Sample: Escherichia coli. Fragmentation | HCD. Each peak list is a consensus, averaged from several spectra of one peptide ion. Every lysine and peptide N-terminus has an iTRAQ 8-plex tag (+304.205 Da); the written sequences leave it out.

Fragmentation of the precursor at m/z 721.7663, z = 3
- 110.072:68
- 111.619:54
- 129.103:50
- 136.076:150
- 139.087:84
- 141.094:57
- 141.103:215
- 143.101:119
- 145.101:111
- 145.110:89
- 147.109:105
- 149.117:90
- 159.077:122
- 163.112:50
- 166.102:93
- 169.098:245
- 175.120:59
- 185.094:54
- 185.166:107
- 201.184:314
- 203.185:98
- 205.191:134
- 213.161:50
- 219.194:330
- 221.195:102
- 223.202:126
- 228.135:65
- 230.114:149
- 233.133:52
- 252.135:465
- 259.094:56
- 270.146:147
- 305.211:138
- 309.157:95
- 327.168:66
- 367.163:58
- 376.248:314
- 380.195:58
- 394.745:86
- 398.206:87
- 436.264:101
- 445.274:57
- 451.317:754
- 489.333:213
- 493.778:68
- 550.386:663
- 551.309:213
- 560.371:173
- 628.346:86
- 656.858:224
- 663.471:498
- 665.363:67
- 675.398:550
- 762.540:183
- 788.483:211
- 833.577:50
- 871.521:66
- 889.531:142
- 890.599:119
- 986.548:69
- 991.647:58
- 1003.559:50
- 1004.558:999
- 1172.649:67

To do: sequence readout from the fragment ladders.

The precursor at m/z 721.7663, charge 3+, has a neutral mass of 2162.277 Da.

Beginning at water plus a proton (19.018), read the y ions from the C-terminus:
y1 451.317: +432.299 = K(+304.21)
y2 550.386: +99.069 = V
y3 663.471: +113.085 = L/I
y4 762.540: +99.069 = V
y5 833.577: +71.037 = A
y6 890.599: +57.022 = G
y7 991.647: +101.048 = T
The whole peptide (MH+) lies 1171.64 above the last y ion, matching a gap that this step does not resolve

b ladder from the N-terminus, baseline proton = 1.007:
b1 376.248: +375.241 = A with the terminal +304.21
b2 489.333: +113.085 = L/I
b3 560.371: +71.038 = A
b4 675.398: +115.027 = D
b5 788.483: +113.085 = L/I
b6 889.531: +101.048 = T
b7 1004.558: +115.027 = D
b9 1172.649: +168.091 = perhaps A + P (order unknown)

Combined: ALADLTD(168.091 Da)TGAVLVK. These steps give only the mass of each gap. L is written for L/I.

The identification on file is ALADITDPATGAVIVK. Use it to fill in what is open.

168.091: PA, 168.090 by calculation
The peptide's calculated mass is 2162.277 Da.

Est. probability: 0.99
Peak labels:
141.10,internal PA-28
159.08,internal TG
169.10,internal PA
185.17,internal VI-28
213.16,internal VI
228.14,internal GAV
230.11,internal ATG
252.14,internal PAT-18
270.15,internal PAT
305.21,cleaved tag
327.17,internal PATG
376.25,b1
398.21,internal PATGA
451.32,y1
489.33,b2
550.39,y2
560.37,b3
663.47,y3
675.40,b4
762.54,y4
788.48,b5
833.58,y5
871.52,b6-18
889.53,b6
890.60,y6
986.55,b7-18
991.65,y7
1004.56,b7
1172.65,b9